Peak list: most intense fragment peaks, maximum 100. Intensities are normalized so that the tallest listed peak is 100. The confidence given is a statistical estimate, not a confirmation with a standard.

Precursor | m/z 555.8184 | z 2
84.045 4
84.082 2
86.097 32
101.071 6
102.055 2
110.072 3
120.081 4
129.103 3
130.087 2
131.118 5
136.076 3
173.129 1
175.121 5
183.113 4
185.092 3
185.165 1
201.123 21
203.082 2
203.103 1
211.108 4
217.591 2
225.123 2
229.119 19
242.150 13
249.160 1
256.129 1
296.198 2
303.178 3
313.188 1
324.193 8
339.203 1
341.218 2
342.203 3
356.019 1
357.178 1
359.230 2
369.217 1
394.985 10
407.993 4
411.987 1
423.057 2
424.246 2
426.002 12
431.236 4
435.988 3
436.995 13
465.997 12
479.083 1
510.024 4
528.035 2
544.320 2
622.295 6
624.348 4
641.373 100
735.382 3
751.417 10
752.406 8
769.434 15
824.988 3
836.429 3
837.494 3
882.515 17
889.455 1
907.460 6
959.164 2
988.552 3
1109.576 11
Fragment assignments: 84.045 = immonium E-18, 86.097 = immonium L/I, 101.071 = immonium Q, 102.055 = a1, 175.121 = y1, 201.123 = a2, 211.108 = b2-18, 229.119 = b2, 242.150 = internal-LQ, 303.178 = y2, 324.193 = b3-18, 339.203 = internal-LQP, 341.218 = internal-VLQ, 342.203 = b3, 431.236 = y3, 544.320 = y4, 624.348 = y5-17, 641.373 = y5, 752.406 = y6-17, 769.434 = y6, 882.515 = y7
Proposed peptide: EVLQPLQQR (confident, 99%)
Elemental formula: C48H83N15O15 | Monoisotopic mass: 1109.6193 Da | Explained intensity: 62% | Species: Homo sapiens

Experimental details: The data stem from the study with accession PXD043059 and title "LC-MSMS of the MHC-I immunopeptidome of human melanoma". Sample: Homo sapiens. There was no protease digestion in this experiment. Which instrument? orbitrap.